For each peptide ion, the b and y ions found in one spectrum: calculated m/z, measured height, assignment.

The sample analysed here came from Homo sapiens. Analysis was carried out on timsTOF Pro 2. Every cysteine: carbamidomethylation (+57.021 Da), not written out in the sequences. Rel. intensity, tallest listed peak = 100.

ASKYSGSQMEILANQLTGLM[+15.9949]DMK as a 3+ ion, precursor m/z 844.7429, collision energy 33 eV
  450.235(51) <b4>
  535.235(75) <b10²⁺>
  540.216(68) <y4>
  583.781(80) <y10²⁺>
  591.777(51) <b11²⁺>
  648.319(100) <b12²⁺>
  675.841(49) <y12²⁺>
  683.837(46) <b13²⁺>
  710.321(94) <y6>
  804.888(21) <b15²⁺>
  809.379(10) <b8>
  811.369(84) <y7>
  911.954(54) <b17²⁺>
  924.453(61) <y8>
  940.419(64) <b9>
  1052.511(39) <y9>
  1069.462(28) <b10>
  1166.554(26) <y10>
  1182.546(8) <b11>
  1237.592(16) <y11>

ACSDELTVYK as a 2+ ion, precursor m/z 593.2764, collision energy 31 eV
  232.075(18) <b2>
  310.176(53) <y2>
  319.107(17) <b3>
  409.245(29) <y3>
  434.134(16) <b4>
  510.292(60) <y4>
  563.177(8) <b5>
  623.376(44) <y5>
  676.261(23) <b6>
  752.419(24) <y6>
  777.308(9) <b7>
  867.446(19) <y7>
  954.478(100) <y8>
  1114.509(21) <y9>

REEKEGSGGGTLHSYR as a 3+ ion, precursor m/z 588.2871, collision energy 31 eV
  338.182(39) <y2>
  415.194(46) <b3>
  417.217(21) <y7²⁺>
  425.214(65) <y3>
  437.207(61) <b8²⁺>
  465.717(45) <b9²⁺>
  474.238(40) <y9²⁺>
  494.228(38) <b10²⁺>
  543.289(38) <b4>
  544.752(82) <b11²⁺>
  546.265(45) <y11²⁺>
  562.273(100) <y4>
  601.294(31) <b12²⁺>
  672.331(23) <b5>
  674.834(44) <y13²⁺>
  675.357(49) <y5>
  729.353(32) <b6>
  776.405(42) <y6>
  833.426(47) <y7>
  890.448(34) <y8>
  930.428(21) <b9>
  947.469(39) <y9>
  987.449(14) <b10>
  1088.497(25) <b11>
  1091.523(13) <y11>
  1201.581(20) <b12>

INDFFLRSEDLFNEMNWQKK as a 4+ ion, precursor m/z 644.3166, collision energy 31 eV
  403.266(25) <y3>
  417.718(100) <y6²⁺>
  539.261(80) <y8²⁺>
  589.346(45) <y4>
  612.795(76) <y9²⁺>
  619.296(85) <b10²⁺>
  703.389(29) <y5>
  750.382(66) <b6>
  834.429(59) <y6>
  906.483(43) <b7>
  912.939(81) <y14²⁺>
  963.472(44) <y7>
  993.457(17) <b16²⁺>
  1043.015(57) <y16²⁺>
  1077.515(49) <y8>
  1086.496(40) <b17²⁺>
  1116.549(8) <y17²⁺>
  1224.583(26) <y9>
  1350.669(51) <b11>

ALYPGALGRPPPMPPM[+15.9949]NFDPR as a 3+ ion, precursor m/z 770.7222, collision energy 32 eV
  272.172(43) <y2>
  348.192(37) <b3>
  445.245(35) <b4>
  450.259(31) <b9²⁺>
  495.229(40) <y8²⁺>
  661.358(5) <b13²⁺>
  706.328(4) <y12²⁺>
  784.379(19) <y13²⁺>
  795.345(10) <y6>
  812.890(24) <y14²⁺>
  869.432(30) <y15²⁺>
  892.398(27) <y7>
  899.510(42) <b9>
  904.950(32) <y16²⁺>
  933.461(10) <y17²⁺>
  962.484(21) <b18²⁺>
  981.987(100) <y18²⁺>
  989.451(6) <y8>
  1063.519(32) <y19²⁺>
  1068.524(55) <b20²⁺>
  1120.491(32) <y9>
  1190.668(20) <b12>
  1314.597(36) <y11>
  1321.708(34) <b13>

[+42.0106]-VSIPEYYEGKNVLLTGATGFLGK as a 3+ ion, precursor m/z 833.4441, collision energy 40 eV
  229.118(25) <b2>
  317.218(33) <y3>
  342.202(23) <b3>
  464.287(21) <y4>
  521.308(32) <y5>
  622.356(34) <y6>
  661.817(30) <b11²⁺>
  693.393(11) <y7>
  711.351(53) <b12²⁺>
  731.361(41) <b6>
  750.414(39) <y8>
  802.954(36) <y16²⁺>
  851.462(100) <y9>
  964.546(34) <y10>
  966.017(40) <y18²⁺>
  1023.467(14) <b8>
  1030.539(52) <y19²⁺>
  1077.630(27) <y11>
  1079.065(61) <y20²⁺>
  1080.488(33) <b9>
  1176.699(35) <y12>
  1179.123(27) <y22²⁺>
  1534.779(22) <b13>

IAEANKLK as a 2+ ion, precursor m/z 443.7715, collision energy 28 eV
  385.208(18) <b4>
  388.292(11) <y3>
  502.335(29) <y4>
  573.372(54) <y5>
  627.346(46) <b6>
  702.414(62) <y6>
  740.430(11) <b7>
  773.452(100) <y7>

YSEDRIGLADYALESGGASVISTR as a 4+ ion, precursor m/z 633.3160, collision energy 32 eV
  363.199(50) <y3>
  476.283(32) <y4>
  560.767(18) <b10²⁺>
  575.351(100) <y5>
  651.273(37) <b5>
  662.383(60) <y6>
  764.357(31) <b6>
  790.442(45) <y8>
  847.463(78) <y9>
  934.463(70) <b8>
  1120.527(27) <b10>

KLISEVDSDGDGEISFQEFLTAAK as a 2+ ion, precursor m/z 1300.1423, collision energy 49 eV
  390.235(62) <y4>
  571.345(56) <b5>
  670.413(57) <b6>
  785.440(63) <b7>
  872.472(100) <b8>
  907.488(40) <y8>
  987.499(11) <b9>
  1044.521(77) <b10>
  1159.548(39) <b11>
  1254.673(9) <y11>

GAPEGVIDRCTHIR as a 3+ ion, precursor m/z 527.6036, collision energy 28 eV
  288.203(18) <y2>
  355.161(16) <b4>
  421.724(20) <y6²⁺>
  425.262(14) <y3>
  526.310(12) <y4>
  535.780(15) <y8²⁺>
  585.314(12) <y9²⁺>
  613.825(100) <y10²⁺>
  678.346(61) <y11²⁺>
  686.340(12) <y5>
  726.872(34) <y12²⁺>

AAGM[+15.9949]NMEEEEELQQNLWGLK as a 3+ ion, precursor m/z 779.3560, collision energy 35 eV
  317.218(92) <y3>
  461.181(31) <b5>
  493.775(42) <y8²⁺>
  503.298(89) <y4>
  550.317(59) <y9²⁺>
  592.222(39) <b6>
  616.382(39) <y5>
  721.264(41) <b7>
  730.425(100) <y6>
  850.307(35) <b8>
  858.483(77) <y7>
  979.350(57) <b9>
  986.542(55) <y8>
  1099.626(29) <y9>
  1108.392(6) <b10>
  1228.668(33) <y10>
  1237.435(46) <b11>
  1350.519(20) <b12>

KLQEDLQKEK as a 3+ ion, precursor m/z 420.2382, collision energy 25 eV
  276.155(68) <y2>
  307.661(39) <b5²⁺>
  370.245(94) <b3>
  404.250(36) <y3>
  445.235(59) <y7²⁺>
  499.287(92) <b4>
  509.264(38) <y8²⁺>
  532.309(100) <y4>
  556.801(44) <b9²⁺>
  565.806(43) <y9²⁺>
  614.314(89) <b5>
  645.393(23) <y5>
  727.398(71) <b6>
  760.420(61) <y6>
  855.457(55) <b7>
  889.463(28) <y7>
  1017.521(48) <y8>

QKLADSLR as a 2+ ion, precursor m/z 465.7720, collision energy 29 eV
  288.203(29) <y2>
  375.235(19) <y3>
  490.262(28) <y4>
  561.299(100) <y5>
  674.383(85) <y6>
  756.425(9) <b7>
  802.478(19) <y7>